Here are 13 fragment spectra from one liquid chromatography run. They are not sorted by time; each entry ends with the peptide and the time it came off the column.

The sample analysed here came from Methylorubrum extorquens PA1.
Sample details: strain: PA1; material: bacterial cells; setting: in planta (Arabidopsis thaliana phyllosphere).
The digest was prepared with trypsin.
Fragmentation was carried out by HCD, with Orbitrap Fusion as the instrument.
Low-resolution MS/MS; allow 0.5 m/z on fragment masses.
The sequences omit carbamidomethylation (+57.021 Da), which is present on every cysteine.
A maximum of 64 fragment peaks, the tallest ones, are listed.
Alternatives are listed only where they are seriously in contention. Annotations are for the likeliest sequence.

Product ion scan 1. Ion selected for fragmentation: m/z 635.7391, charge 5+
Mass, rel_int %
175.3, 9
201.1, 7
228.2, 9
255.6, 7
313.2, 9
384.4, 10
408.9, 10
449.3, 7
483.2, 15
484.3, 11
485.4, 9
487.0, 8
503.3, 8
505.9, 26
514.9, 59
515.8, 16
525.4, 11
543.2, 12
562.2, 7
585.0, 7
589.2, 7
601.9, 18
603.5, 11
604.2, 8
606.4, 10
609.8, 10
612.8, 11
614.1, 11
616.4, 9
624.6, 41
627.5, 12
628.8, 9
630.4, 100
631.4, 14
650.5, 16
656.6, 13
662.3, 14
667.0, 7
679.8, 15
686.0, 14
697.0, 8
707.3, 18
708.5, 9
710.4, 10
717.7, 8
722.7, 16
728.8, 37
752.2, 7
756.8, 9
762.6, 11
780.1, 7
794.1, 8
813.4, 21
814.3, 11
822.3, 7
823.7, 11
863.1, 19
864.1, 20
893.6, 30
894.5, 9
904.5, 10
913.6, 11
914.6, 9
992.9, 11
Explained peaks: y1 = 175.3, y4 = 589.2, y6²⁺ = 408.9, y8²⁺ = 514.9, y11²⁺ = 650.5, y16²⁺ = 863.1, y17²⁺ = 913.6, y19³⁺ = 662.3, y20³⁺ = 686.0, y22³⁺ = 728.8, b11 = 822.3, b12 = 893.6, y19²⁺ or y32³⁺ = 992.9, b12 13C = 894.5
Sequence: AAGPVGGVVGGAVGAATGTVGGVLGVDPDARREER
Posterior probability: 0.99
Also possible: none
Elution time: 75.3 minutes

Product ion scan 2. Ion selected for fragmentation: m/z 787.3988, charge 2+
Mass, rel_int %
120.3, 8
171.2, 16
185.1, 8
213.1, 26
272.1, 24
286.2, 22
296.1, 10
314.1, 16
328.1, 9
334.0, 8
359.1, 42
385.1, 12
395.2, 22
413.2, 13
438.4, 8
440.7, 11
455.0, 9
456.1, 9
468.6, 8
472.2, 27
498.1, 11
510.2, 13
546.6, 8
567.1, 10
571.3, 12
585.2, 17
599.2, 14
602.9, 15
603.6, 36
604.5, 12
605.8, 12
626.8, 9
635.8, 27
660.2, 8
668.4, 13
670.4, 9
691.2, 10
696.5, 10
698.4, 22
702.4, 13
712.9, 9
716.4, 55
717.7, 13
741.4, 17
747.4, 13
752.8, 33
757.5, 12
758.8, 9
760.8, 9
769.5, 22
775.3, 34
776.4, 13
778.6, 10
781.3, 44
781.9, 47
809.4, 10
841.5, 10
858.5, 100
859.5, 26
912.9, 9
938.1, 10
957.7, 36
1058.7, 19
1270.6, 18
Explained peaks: y2 = 272.1, y3 = 359.1, y4 = 472.2, y5 = 603.6, y8 = 858.5, y9 = 957.7, y10 = 1058.7, y12 = 1270.6, y12²⁺ = 635.8, y8-NH3 = 841.5, b2-H2O = 171.2, b3-H2O = 286.2, b5-H2O = 498.1, b6-H2O = 599.2, y6-H2O or b7-H2O = 698.4, y6 or b7 = 716.4, y7-H2O or b8-H2O = 769.5, parent-H2O²⁺ = 778.6, y5 13C = 604.5, y8 13C = 859.5
Sequence: STDPDTVAALMLSPR
Posterior probability: 0.99
Also possible: none
Elution time: 78.0 minutes

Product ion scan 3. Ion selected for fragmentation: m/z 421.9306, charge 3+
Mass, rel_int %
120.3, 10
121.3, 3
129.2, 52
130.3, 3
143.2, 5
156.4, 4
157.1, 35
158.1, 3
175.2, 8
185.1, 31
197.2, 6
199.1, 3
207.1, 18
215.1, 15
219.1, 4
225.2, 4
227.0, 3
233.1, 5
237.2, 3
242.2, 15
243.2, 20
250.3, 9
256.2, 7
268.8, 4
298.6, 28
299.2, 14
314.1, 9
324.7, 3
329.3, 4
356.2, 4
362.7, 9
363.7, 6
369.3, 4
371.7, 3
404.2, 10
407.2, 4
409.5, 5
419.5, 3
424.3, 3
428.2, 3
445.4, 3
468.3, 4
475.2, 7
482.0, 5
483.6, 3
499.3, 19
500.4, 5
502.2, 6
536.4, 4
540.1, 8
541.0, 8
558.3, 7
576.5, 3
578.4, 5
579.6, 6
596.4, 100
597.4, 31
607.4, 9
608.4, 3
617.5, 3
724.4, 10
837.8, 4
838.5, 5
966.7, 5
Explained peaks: y1 = 175.2, y5 = 499.3, y5²⁺ = 250.3, y6 = 596.4, y6²⁺ = 298.6, y7 = 724.4, y7²⁺ = 362.7, y7³⁺ = 242.2, y8²⁺ = 419.5, b2 = 185.1, a2 or y1-H2O = 157.1, y5 13C = 500.4, y6 13C = 597.4
Sequence: LALELKPPGVAR
Posterior probability: 0.99
Also possible: none
Elution time: 52.8 minutes

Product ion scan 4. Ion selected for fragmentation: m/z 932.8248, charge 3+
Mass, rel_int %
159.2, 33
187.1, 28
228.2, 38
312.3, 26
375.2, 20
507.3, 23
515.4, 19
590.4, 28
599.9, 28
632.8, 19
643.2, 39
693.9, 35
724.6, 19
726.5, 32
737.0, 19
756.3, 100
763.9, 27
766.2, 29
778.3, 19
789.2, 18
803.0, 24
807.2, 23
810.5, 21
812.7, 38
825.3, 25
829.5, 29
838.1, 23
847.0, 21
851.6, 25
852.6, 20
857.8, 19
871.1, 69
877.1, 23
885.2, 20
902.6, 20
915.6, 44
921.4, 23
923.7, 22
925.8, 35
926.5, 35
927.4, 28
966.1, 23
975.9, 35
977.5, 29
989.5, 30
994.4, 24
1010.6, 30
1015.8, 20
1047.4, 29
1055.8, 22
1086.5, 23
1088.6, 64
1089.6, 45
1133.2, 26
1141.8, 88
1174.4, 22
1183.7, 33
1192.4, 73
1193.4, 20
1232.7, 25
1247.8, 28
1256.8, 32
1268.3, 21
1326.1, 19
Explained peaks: y3 = 375.2, y5 = 590.4, y9²⁺ = 507.3, y14²⁺ = 756.3, y15²⁺ = 812.7, y17²⁺ = 925.8, y19²⁺ = 1055.8, y21²⁺ = 1141.8, y22²⁺ = 1192.4, y23³⁺ = 838.1, y24³⁺ = 871.1, b2 = 187.1, b5 = 515.4, b15²⁺ = 778.3, b20³⁺ = 693.9, b24²⁺ = 1268.3, b25²⁺ = 1326.1, a2 = 159.2
Sequence: SVVQTGDMKLNLPTALDSAHQSKLDK
Posterior probability: 0.99
Also possible: none
Elution time: 54.9 minutes

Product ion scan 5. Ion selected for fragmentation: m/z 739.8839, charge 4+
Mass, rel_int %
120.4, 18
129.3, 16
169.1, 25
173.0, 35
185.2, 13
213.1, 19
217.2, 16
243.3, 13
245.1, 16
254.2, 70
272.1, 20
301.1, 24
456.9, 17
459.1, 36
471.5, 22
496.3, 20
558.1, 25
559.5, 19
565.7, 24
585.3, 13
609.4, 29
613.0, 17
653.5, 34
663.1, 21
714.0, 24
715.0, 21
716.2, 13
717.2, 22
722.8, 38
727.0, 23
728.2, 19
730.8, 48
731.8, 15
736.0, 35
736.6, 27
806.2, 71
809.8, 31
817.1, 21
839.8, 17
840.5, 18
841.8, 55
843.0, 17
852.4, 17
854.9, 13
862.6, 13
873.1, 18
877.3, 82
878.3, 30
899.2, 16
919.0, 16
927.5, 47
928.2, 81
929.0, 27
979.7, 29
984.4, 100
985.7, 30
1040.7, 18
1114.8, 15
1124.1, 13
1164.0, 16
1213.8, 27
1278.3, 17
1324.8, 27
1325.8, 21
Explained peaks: y3²⁺ = 213.1, y4 = 496.3, y5 = 609.4, y10 = 1114.8, y12 = 1324.8, y12²⁺ = 663.1, y13²⁺ = 727.0, y15²⁺ = 806.2, y16²⁺ = 841.8, y17³⁺ = 585.3, y18²⁺ = 927.5, y19²⁺ = 984.4, y20²⁺ = 1040.7, y24³⁺ = 852.4, b3 = 272.1, b16²⁺ = 817.1, b3-H2O = 254.2, b8 or y17²⁺ = 877.3, y12 13C = 1325.8
Sequence: ASLMETDELLTAATGKPLGADDFLAHLR
Posterior probability: 0.99
Also possible: none
Elution time: 93.5 minutes

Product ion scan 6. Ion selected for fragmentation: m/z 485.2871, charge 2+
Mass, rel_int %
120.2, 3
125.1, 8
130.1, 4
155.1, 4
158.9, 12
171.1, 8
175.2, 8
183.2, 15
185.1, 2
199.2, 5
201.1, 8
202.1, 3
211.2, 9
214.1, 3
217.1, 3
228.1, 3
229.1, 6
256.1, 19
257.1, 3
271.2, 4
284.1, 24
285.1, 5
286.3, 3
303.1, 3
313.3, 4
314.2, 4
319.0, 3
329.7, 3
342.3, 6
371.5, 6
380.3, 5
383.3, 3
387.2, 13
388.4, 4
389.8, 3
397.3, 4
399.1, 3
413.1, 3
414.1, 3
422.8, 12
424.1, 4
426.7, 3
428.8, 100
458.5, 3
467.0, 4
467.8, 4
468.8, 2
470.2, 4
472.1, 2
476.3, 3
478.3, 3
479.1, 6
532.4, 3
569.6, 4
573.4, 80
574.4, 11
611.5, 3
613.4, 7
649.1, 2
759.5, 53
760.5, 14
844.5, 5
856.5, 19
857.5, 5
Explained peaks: y1 = 175.2, y3 = 387.2, y4 = 573.4, y5 = 759.5, y6 = 856.5, y6²⁺ = 428.8, b2 = 211.2, b3 = 397.3, a2 = 183.2, imm(W) = 158.9, y3 13C = 388.4, y4 13C = 574.4, y5 13C = 760.5, y6 13C = 857.5
Sequence: LPWWVLR
Posterior probability: 0.98
Also possible: none
Elution time: 80.2 minutes

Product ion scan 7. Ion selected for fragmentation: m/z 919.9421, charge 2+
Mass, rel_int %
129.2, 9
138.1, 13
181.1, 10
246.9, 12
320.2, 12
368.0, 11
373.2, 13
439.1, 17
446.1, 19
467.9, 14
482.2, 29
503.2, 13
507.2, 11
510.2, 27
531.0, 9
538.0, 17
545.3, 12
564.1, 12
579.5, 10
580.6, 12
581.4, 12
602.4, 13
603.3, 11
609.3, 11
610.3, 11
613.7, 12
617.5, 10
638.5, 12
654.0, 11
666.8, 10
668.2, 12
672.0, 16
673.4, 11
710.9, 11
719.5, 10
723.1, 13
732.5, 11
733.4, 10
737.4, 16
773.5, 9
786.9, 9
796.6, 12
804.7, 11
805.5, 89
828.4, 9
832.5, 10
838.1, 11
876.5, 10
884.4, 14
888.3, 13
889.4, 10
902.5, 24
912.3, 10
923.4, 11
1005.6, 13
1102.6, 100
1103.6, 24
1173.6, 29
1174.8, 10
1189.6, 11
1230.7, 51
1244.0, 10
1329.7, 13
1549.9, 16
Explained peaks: y4 = 579.5, y6 = 805.5, y8 = 1005.6, y9 = 1102.6, y10 = 1173.6, y11 = 1230.7, y12 = 1329.7, y14 = 1549.9, b5 = 510.2, b6 = 609.3, b8 = 737.4, b8-H2O = 719.5, a5 = 482.2, a6 = 581.4, y9 13C = 1103.6
Sequence: AAM[+15.9949]GYVGAPTVPEFQER
Posterior probability: 0.99
Also possible: none
Elution time: 60.0 minutes

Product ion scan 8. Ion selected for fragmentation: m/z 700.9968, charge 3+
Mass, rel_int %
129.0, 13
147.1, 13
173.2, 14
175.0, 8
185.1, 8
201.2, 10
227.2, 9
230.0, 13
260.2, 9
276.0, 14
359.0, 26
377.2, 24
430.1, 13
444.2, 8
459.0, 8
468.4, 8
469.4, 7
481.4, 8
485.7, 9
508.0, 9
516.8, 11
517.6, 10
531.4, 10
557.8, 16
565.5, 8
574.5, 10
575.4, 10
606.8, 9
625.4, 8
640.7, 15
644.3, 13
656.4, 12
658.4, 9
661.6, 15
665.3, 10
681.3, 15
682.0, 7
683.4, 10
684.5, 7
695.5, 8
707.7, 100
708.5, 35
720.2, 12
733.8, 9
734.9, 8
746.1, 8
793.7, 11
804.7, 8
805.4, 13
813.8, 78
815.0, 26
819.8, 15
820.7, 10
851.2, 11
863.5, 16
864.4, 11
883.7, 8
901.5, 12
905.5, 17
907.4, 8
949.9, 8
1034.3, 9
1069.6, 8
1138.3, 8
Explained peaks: y1 = 147.1, y2 = 260.2, y4 = 444.2, y12²⁺ = 707.7, y14²⁺ = 813.8, b2 = 276.0, b3 = 377.2, y1-H2O = 129.0, b3-H2O or y9³⁺ = 359.0
Sequence: CDTVPDPEIEDDRDAIIK
Posterior probability: 0.99
Also possible: none
Elution time: 55.8 minutes

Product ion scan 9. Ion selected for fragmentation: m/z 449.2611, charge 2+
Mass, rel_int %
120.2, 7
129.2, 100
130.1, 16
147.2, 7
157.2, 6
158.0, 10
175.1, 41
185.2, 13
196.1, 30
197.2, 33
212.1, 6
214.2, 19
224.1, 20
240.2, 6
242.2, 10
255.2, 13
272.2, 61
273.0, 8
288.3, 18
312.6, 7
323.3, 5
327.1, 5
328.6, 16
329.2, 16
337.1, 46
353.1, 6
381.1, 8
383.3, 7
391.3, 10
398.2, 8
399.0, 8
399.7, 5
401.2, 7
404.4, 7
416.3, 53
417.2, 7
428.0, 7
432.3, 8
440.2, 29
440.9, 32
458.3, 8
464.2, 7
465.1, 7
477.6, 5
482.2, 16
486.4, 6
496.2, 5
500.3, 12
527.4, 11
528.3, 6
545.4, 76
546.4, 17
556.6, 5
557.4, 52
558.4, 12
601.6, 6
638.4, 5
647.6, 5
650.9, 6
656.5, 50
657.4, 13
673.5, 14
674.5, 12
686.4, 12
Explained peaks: y1 = 175.1, y2 = 272.2, y3 = 401.2, y4 = 500.3, y5 = 557.4, y6 = 656.5, b2 = 242.2, b4 = 398.2, y1-H2O = 157.2, y1-NH3 = 158.0, y2-NH3 = 255.2, y3-H2O = 383.3, y4-H2O = 482.2, y6-H2O = 638.4, b2-H2O = 224.1, b3-H2O = 323.3, b4-NH3 = 381.1, a2 = 214.2, parent-H2O²⁺ = 440.2, y5 13C = 558.4, y6 13C = 657.4
Sequence: QIVGVEPR
Posterior probability: 0.99
Also possible: none
Elution time: 29.0 minutes

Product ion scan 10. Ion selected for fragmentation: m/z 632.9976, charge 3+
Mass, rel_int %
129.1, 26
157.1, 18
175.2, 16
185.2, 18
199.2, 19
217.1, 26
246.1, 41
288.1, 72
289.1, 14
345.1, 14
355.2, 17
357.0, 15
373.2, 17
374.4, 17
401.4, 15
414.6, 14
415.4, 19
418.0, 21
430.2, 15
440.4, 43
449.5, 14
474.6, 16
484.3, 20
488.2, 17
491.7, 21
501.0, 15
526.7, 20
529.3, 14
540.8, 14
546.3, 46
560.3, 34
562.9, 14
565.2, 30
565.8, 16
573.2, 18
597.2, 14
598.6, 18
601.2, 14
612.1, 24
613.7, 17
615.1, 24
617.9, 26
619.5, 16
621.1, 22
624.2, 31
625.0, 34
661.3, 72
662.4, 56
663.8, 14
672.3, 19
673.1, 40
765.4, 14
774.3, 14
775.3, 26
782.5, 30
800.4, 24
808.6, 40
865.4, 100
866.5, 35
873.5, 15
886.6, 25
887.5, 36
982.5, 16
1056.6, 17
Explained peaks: y1 = 175.2, y4 = 418.0, y5 = 546.3, y6 = 661.3, y7 = 774.3, y8 = 887.5, y9²⁺ = 501.0, b8 = 800.4, b9²⁺ = 449.5, y1-H2O = 157.1, y5-NH3 = 529.3, b8-H2O = 782.5, b9-H2O²⁺ = 440.4
Sequence: ETVGRADAPILIDQEGGR
Posterior probability: 0.99
Also possible: none
Elution time: 47.6 minutes

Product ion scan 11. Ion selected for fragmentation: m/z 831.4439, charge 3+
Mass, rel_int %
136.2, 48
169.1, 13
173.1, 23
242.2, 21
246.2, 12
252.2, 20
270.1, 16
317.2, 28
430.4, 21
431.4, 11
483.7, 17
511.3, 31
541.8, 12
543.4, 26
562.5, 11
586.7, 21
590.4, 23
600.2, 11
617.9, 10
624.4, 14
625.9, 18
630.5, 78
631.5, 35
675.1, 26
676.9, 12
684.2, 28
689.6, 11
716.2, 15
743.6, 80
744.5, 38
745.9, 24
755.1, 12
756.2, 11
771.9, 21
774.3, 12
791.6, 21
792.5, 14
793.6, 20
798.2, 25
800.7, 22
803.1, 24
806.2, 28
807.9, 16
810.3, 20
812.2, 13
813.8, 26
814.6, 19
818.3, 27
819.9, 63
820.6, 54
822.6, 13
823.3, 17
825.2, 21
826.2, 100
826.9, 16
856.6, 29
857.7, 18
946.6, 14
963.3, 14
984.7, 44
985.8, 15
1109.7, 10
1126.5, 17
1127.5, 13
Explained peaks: y2 = 246.2, y3 = 317.2, y4 = 430.4, y5 = 543.4, y6 = 630.5, y7 = 743.6, y8 = 856.6, y9 = 984.7, y11²⁺ = 600.2, y13²⁺ = 684.2, b13²⁺ = 755.1, b12-H2O²⁺ = 689.6, imm(Y) = 136.2, y6 13C = 631.5, y7 13C = 744.5, y8 13C = 857.7, y9 13C = 985.8
Sequence: TVQDNQNYYPATLQLLSLIAAR
Posterior probability: 0.99
Also possible: none
Elution time: 106.8 minutes

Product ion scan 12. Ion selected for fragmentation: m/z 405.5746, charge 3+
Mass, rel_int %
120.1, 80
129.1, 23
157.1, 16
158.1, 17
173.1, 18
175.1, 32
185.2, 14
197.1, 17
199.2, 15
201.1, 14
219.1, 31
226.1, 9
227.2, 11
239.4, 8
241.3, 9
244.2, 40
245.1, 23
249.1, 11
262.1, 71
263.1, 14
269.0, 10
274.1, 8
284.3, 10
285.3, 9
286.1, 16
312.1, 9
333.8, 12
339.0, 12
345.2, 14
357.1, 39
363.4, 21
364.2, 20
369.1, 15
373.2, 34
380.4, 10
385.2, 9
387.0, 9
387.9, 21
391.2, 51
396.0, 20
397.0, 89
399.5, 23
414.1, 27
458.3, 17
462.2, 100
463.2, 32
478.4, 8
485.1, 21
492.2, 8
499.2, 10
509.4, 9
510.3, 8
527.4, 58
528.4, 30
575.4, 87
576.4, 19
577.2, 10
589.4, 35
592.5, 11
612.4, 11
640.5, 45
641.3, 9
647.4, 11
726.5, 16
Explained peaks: y1 = 175.1, y2 = 262.1, y3 = 391.2, y4 = 462.2, y5 = 575.4, b2 = 244.2, b3 = 357.1, b4 = 414.1, b5 = 527.4, b6 = 640.5, y1-H2O = 157.1, y1-NH3 = 158.1, b2-H2O = 226.1, y4 13C = 463.2, y5 13C = 576.4, b6 13C = 641.3
Sequence: KDLGILLAESR
Posterior probability: 0.99
Also possible: none
Elution time: 48.9 minutes

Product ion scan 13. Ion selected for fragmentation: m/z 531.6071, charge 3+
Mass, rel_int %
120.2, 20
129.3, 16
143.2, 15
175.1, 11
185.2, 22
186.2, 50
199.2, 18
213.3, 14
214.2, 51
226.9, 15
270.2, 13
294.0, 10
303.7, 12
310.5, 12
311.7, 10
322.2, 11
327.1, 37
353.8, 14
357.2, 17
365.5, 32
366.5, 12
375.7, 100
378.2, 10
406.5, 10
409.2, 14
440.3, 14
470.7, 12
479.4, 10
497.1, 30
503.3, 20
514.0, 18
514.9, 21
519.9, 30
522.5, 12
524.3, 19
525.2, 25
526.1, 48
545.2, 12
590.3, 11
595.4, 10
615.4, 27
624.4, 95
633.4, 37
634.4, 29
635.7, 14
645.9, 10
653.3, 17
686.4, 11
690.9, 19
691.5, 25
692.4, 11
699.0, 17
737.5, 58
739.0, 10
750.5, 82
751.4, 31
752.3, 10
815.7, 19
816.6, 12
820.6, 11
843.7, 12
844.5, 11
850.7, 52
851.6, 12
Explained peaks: y1 = 175.1, y3 = 409.2, y5 = 653.3, y5²⁺ = 327.1, y6 = 750.5, y6²⁺ = 375.7, b2 = 270.2, b5 = 633.4, b6²⁺ = 365.5, b7 = 843.7, b8²⁺ = 470.7, b5-H2O = 615.4, y4 or y9²⁺ = 524.3, imm(F) = 120.2, y6 13C = 751.4
Sequence: LRFESPLPEDFSR
Posterior probability: 0.99
Also possible: none
Elution time: 62.7 minutes